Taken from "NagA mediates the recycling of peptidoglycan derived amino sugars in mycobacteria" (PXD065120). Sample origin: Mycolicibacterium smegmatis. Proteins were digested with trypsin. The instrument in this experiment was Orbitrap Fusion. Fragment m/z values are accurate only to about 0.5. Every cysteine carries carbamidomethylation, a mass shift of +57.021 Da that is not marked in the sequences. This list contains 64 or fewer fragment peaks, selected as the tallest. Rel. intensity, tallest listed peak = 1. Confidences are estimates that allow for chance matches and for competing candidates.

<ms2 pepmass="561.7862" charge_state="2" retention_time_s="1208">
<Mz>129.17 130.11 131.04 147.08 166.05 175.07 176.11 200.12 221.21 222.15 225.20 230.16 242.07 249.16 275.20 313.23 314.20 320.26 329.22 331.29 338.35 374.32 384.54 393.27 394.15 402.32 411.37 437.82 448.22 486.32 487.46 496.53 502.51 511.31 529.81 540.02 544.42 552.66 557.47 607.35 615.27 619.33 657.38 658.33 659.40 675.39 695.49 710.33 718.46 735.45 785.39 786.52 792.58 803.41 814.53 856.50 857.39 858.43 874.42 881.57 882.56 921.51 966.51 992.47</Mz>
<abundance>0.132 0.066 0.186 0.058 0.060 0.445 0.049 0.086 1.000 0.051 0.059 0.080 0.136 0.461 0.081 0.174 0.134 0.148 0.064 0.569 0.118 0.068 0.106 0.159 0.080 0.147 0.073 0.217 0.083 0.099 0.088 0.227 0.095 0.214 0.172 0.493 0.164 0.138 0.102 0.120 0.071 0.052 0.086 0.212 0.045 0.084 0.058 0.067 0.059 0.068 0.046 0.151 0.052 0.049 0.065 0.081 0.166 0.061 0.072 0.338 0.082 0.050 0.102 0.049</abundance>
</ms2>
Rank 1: TFAQTAGDRR (0.99)
PTMs: none
Matched intensity: 53%
Backbone bonds with an ion: 6 of 9
Protein's organism: Mycolicibacterium smegmatis
Residues whose order the peaks leave open: T5-D8
Fragment matches: y1 +R at 175.07, y2 +R at 331.29, y6 at 675.39, y6 2+ at 338.35, y7 +Q at 803.41, y7 2+ at 402.32, y8 +A at 874.42, y8 2+ at 437.82, y9 2+ +F at 511.31, b2 +TF at 249.16, b3 +A at 320.26, b4 +Q at 448.22, b8 at 792.58, y2-H2O at 313.23, y4-NH3 at 486.32, y6-H2O at 657.38, y6-NH3 at 658.33, y7-H2O at 785.39, y7-NH3 at 786.52, y8-H2O at 856.50, y8-NH3 at 857.39, a2 at 221.21, prec-H2O 2+ at 552.66, y8-NH3 isotope at 858.43